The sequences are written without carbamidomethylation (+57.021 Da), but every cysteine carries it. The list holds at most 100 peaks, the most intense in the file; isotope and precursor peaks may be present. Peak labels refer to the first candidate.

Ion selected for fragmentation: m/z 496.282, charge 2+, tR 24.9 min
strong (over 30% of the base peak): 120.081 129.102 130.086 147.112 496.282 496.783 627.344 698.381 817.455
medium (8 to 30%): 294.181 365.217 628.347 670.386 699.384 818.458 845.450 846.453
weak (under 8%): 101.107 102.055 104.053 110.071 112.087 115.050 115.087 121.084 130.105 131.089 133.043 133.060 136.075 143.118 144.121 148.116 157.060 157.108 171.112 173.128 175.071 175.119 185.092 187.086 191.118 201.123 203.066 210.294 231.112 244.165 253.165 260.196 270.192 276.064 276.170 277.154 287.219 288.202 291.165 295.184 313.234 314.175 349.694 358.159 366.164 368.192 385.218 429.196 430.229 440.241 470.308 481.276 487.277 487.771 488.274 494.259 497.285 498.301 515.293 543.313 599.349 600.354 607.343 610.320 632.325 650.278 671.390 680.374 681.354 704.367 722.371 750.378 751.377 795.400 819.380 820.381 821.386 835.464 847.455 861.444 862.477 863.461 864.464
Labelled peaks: 147.112 y1, 294.181 y2, 365.217 y3, 494.259 y4, 607.343 y5, 722.371 y6, 270.192 b2, 385.218 b3, 498.301 b4, 627.344 b5, 314.175 b5 2+, 698.381 b6, 349.694 b6 2+, 845.450 b7, 129.102 y1-H2O, 130.086 y1-NH3, 276.170 y2-H2O, 277.154 y2-NH3, 861.444 y7-NH3, 253.165 b2-NH3, 368.192 b3-NH3, 481.276 b4-NH3, 610.320 b5-NH3, 680.374 b6-H2O, 681.354 b6-NH3, 470.308 a4, 599.349 a5, 670.386 a6, 817.455 a7, 487.277 precursor-H2O 2+, 487.771 precursor-NH3 2+, 496.282 precursor 2+, 358.159 internal DLE, 429.196 internal DLEA, 101.107 imm(K), 102.055 imm(E), 112.087 imm(R-NH3), 120.081 imm(F), 121.084 imm(F) M+1, 130.105 y1-H2O M+1, 131.089 y1-NH3 M+1, 148.116 y1 M+1, 295.184 y2 M+1, 488.274 precursor-NH3 2+ M+1, 496.783 precursor 2+ M+1, 497.285 precursor 2+ M+2, 600.354 a5 M+1, 628.347 b5 M+1, 671.390 a6 M+1, 699.384 b6 M+1, 818.458 a7 M+1, 846.453 b7 M+1, 847.455 b7 M+2
Putative peptide: IRDLEAFK
Confidence: 0.99
Mods: none; Molecular formula: C45H74N12O13; Calculated mass: 990.5498 Da; Share of listed intensity explained: 86%; Cleavages seen: 6 of 7; From protein: Major antigen-like (LOC116302485, A0A6P8ILG1)

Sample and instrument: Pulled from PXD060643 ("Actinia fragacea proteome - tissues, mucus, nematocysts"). The sample was obtained from Actinia fragacea. Experimental condition: extract: SDT buffer protein extract, trypsin digest. Digestion of the proteins employed trypsin. Instrument of acquisition: Q Exactive HF.